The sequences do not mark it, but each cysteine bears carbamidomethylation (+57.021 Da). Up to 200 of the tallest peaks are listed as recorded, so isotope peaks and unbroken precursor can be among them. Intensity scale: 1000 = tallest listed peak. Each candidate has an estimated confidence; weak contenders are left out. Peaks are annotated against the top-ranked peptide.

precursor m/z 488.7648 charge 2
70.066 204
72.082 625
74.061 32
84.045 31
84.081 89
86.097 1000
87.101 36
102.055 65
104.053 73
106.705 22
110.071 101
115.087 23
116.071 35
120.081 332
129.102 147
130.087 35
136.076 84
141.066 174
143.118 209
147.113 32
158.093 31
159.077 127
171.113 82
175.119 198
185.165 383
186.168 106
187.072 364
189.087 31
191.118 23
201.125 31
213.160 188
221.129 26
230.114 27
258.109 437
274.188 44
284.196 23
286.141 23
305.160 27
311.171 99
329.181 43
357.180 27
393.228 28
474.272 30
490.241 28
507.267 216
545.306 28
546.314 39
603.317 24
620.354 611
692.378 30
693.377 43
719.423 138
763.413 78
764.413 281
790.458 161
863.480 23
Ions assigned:
y1+ +R: 175.119
y3+ +AF: 393.228
y4+ +N: 507.267
y5+ +I: 620.354
y6+ +V: 719.423
y7+ +A: 790.458
b2+ +AD: 187.072
b3+ +A: 258.109
b4+ +V: 357.180
y1-NH3+: 158.093
y2-NH3+: 305.160
a2+: 159.077
a3+: 230.114
a4+: 329.181
int AV-CO: 143.118
int AV: 171.113
int DAV: 286.141
V immonium: 72.082
L/I immonium: 86.097
F immonium: 120.081
L/I immonium isotope: 87.101
Sequences that fit:
1) ADAVINAFR [0.99]
Calculated mass: 975.5138 Da; Error: +1.3 ppm; Explained intensity: 64%; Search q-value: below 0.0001; Measured neutral mass: 975.515 Da
Further peaks fit a co-eluting peptide: IVAFAAEVR, 2+, precursor 488.28. Ions: b2+ 213.160, y2+ 274.188, b3+ 284.196, y5+ 545.306, y6+ 692.378, y7+ 763.413

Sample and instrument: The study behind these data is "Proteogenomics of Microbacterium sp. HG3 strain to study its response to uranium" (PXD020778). Sample from Microbacterium sp. Conditions of this sample: strain: HG3. Digestion enzyme: trypsin. Mass spectrometer: Q Exactive HF.